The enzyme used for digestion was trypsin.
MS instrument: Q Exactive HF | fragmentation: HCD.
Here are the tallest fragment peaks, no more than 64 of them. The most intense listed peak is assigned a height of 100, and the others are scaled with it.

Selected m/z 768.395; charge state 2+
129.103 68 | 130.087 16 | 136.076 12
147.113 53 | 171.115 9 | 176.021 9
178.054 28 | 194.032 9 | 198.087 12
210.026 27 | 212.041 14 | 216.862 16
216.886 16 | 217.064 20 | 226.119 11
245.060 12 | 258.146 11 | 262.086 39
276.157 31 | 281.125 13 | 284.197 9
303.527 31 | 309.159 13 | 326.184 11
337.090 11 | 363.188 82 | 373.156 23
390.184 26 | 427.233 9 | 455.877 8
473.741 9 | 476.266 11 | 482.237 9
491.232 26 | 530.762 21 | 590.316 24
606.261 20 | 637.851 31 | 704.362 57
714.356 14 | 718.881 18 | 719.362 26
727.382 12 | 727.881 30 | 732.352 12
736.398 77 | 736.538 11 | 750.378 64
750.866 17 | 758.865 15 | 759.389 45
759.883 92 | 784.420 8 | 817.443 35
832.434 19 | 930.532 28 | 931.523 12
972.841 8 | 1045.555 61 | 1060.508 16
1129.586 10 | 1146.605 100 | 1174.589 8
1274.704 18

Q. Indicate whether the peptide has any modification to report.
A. Yes, namely oxidation on M1.

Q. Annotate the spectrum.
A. 147.113 is y1+; 276.157 is y2+; 363.188 is y3+; 476.266 is y4+; 590.316 is y5+; 704.362 is y6+; 817.443 is y7+; 930.532 is y8+; 1045.555 is y9+; 1146.605 is y10+; 1274.704 is y11+; 637.851 is y11++; 262.086 is b2+; 390.184 is b3+; 491.232 is b4+; 606.261 is b5+; 832.434 is b7+; 473.741 is b8++; 1060.508 is b9+; 530.762 is b9++; 129.103 is y1-H2O+; 130.087 is y1-NH3+; 258.146 is y2-H2O+; 1129.586 is y10-NH3+; 198.087 is b2-CH4SO+; 245.060 is b2-NH3+; 326.184 is b3-CH4SO+; 373.156 is b3-NH3+; 427.233 is b4-CH4SO+; 736.398 is p-CH4SO++; 759.389 is p-H2O++; 759.883 is p-NH3++

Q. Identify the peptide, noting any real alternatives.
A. M[Oxidation]NKTDLINNISEK
ID confidence: 0.99
Runners-up: none